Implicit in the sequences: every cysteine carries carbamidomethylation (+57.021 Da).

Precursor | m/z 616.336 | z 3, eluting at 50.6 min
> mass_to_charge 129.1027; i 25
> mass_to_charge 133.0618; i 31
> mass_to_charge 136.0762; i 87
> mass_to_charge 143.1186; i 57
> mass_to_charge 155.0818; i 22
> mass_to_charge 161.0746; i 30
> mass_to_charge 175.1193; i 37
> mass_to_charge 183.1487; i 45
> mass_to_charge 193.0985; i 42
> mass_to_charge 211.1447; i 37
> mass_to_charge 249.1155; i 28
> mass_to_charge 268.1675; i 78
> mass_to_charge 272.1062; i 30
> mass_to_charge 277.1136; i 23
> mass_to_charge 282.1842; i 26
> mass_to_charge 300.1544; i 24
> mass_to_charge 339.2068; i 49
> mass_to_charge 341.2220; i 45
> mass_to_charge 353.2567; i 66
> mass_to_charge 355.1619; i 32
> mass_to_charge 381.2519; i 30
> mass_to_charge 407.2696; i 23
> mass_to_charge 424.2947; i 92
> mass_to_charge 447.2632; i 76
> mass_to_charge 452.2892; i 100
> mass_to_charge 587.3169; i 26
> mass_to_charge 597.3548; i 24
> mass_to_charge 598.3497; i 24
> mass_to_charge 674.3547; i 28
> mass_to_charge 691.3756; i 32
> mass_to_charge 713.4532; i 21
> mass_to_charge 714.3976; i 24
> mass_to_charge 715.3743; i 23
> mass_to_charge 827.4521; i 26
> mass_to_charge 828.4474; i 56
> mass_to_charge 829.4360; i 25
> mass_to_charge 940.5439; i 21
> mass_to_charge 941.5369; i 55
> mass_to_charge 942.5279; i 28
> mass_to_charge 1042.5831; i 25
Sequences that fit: unassigned
Neutral mass: 1845.986 Da

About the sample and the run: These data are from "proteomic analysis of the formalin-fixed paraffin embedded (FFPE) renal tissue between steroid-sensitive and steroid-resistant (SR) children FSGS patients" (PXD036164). The origin of the sample is Homo sapiens. Recorded for this sample: material: kidney biopsy, formalin-fixed paraffin-embedded; clinical group: focal segmental glomerulosclerosis (children). Digestion was done with trypsin. Spectra were acquired by HCD fragmentation; the instrument was Q Exactive HF.